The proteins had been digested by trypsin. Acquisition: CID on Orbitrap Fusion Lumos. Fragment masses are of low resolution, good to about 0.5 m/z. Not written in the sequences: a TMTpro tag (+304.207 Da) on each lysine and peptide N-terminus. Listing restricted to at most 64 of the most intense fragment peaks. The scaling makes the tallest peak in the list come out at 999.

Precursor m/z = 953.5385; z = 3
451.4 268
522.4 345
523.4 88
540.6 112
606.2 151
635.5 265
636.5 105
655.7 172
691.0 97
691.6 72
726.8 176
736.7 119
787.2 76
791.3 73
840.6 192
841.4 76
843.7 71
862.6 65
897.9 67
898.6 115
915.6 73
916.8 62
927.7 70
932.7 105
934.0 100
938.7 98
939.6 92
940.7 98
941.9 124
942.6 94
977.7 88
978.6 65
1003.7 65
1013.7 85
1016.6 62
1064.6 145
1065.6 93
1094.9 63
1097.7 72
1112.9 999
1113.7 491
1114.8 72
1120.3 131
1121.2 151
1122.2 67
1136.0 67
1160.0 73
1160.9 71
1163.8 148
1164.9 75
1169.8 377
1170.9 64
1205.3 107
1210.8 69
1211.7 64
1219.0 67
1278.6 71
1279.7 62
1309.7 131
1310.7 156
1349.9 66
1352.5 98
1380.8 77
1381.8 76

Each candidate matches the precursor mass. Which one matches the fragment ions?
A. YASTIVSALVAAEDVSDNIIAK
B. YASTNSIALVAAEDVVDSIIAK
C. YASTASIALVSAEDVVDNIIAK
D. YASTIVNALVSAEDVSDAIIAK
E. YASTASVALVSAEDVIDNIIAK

A. Compare the matched b and y ions: 16 for A, 6 for B, 6 for C, 7 for D and 6 for E.

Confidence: almost certain
Identified fragments: 451.4 [y1] | 522.4 [y2] | 635.5 [y3] | 862.6 [y5] | 977.7 [y6] | 1064.6 [y7] | 1163.8 [y8] | 840.6 [b5] | 1097.7 [b8] | 1210.8 [b9] | 1309.7 [b10] | 1380.8 [b11] | 691.0 [b11 2+] | 726.8 [b12 2+] | 941.9 [b16 2+] | 1112.9 [b19 2+] | 932.7 [b16-H2O 2+] | 523.4 [y2 iso1] | 636.5 [y3 iso1] | 841.4 [b5 iso1] | 978.6 [y6 iso1] | 1065.6 [y7 iso1] | 1164.9 [y8 iso1] | 1211.7 [b9 iso1] | 1381.8 [b11 iso1]